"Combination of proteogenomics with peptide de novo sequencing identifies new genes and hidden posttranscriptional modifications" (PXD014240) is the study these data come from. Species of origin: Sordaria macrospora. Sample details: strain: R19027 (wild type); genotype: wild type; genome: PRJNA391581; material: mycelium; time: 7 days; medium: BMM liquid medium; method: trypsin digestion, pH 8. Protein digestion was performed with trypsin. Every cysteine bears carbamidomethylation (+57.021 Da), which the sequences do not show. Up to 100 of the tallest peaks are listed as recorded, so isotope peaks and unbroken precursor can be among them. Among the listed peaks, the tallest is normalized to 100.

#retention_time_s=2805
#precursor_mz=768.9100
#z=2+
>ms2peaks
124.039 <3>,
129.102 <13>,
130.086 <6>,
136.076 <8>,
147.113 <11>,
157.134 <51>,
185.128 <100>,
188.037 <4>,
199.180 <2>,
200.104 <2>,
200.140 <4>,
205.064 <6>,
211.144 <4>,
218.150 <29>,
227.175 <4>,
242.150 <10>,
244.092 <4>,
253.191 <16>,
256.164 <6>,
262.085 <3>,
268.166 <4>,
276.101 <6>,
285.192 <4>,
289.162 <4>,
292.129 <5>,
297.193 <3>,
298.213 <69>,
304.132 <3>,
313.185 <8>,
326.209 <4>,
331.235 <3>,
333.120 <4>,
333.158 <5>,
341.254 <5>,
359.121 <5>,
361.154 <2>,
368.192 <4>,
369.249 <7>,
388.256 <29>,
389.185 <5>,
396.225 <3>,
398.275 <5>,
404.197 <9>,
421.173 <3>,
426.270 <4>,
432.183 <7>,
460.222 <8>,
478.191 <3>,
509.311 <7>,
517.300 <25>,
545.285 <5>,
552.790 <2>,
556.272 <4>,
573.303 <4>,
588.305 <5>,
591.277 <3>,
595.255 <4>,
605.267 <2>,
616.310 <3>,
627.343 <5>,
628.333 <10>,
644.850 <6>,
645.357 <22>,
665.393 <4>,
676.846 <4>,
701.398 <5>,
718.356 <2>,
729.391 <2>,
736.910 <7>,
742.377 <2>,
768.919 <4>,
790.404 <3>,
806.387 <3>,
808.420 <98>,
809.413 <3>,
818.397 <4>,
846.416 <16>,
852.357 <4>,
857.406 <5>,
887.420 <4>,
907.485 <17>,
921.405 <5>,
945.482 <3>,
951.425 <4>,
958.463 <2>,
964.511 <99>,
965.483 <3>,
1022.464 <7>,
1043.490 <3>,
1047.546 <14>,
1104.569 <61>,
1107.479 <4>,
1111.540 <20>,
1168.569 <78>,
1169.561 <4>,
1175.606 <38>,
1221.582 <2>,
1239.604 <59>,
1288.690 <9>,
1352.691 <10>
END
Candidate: ALLAGM(+15.99)GVYQEGIAK 99%
Molecular formula: C68H113N17O21S
Calculated monoisotopic mass: 1535.8018 Da
Intensity explained: 83%
Cleavages seen: 13 of 14
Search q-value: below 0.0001
Protein: Chitin synthase (SMACR_07828, A0A8S8ZTH5)
Organism: Sordaria macrospora
Measured neutral mass: 1535.805 Da
What each peak is:
ion	m/z
y_1-H2O	129.102
y_1-NH3	130.086
immonium Y	136.076
y_1	147.113
a_2	157.134
b_2	185.128
internal-LL-CO	199.180
y_2-H2O	200.140
internal-GM(+15.99)	205.064
y_2	218.150
internal-LL	227.175
internal-LAG	242.150
internal-GM(+15.99)G	262.085
internal-AGM(+15.99)	276.101
internal-YQ	292.129
b_3	298.213
internal-M(+15.99)GV	304.132
y_3	331.235
internal-AGM(+15.99)G	333.120
a_4	341.254
internal-GM(+15.99)GV	361.154
b_4	369.249
y_4	388.256
internal-LAGM(+15.99)	389.185
a_5	398.275
internal-YQE	421.173
b_5	426.270
internal-YQEG	478.191
b_6-CH4SO	509.311
y_5	517.300
y_10^2	556.272
b_6	573.303
y_6-H2O	627.343
y_6-NH3	628.333
y_13-CH4SO^2	644.850
y_6	645.357
b_8-CH4SO	665.393
y_13^2	676.846
a_8	701.398
b_8	729.391
prec-CH4SO^2	736.910
y_7-H2O	790.404
y_7	808.420
y_8	907.485
y_9	964.511
y_10-CH4SO	1047.546
y_11-CH4SO	1104.569
y_10	1111.540
y_11	1168.569
y_12-CH4SO	1175.606
y_12-H2O	1221.582
y_12	1239.604
y_13-CH4SO	1288.690
y_13	1352.691